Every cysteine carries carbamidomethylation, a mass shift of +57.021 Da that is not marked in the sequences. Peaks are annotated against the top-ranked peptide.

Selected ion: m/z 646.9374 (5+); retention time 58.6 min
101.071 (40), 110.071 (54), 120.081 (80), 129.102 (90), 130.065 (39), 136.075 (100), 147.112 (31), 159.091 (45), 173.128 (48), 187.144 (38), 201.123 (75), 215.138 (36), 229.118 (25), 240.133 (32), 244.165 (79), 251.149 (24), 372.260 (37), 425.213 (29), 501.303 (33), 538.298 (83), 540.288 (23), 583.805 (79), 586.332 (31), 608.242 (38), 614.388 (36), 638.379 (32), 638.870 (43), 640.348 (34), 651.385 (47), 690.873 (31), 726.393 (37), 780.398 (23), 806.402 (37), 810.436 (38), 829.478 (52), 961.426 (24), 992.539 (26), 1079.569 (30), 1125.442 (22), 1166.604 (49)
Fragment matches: 101.071: immonium Q, 110.071: immonium H, 120.081: immonium F, 129.102: y1-H2O, 136.075: immonium Y, 147.112: y1, 173.128: a2, 187.144: internal TL-CO, 201.123: b2, 215.138: internal TL, 240.133: internal PAA, 244.165: y2, 251.149: internal HI, 372.260: y3, 425.213: internal STVH, 501.303: y4, 538.298: b5, 540.288: y9++, 583.805: y10++, 614.388: y5, 640.348: y11++, 651.385: b6, 690.873: y12++, 726.393: y13++, 806.402: b14++, 810.436: y15++, 829.478: y7, 992.539: y8, 1079.569: y9, 1166.604: y10
Ranking:
1. ISTVHIPDDQKTEFPAATLSSYSQIEKPK	99%
Chemical formula: C144H228N36O48; Monoisotopic mass: 3229.6507 Da; Cleavages seen: 16 of 28; Protein: Centrosome-associated protein ALMS1 (ALMS1, Q8TCU4); Protein positions: 1998-2026; Measured neutral mass: 3229.651 Da; Order not fixed by the main ion series: I1-S2, T3-H5, P7-F14, P15-A16, S23-Q24

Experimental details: The analysed material came from Homo sapiens. Sample conditions: material: ejaculated spermatozoa. Protease used: trypsin. Dissociation method: HCD.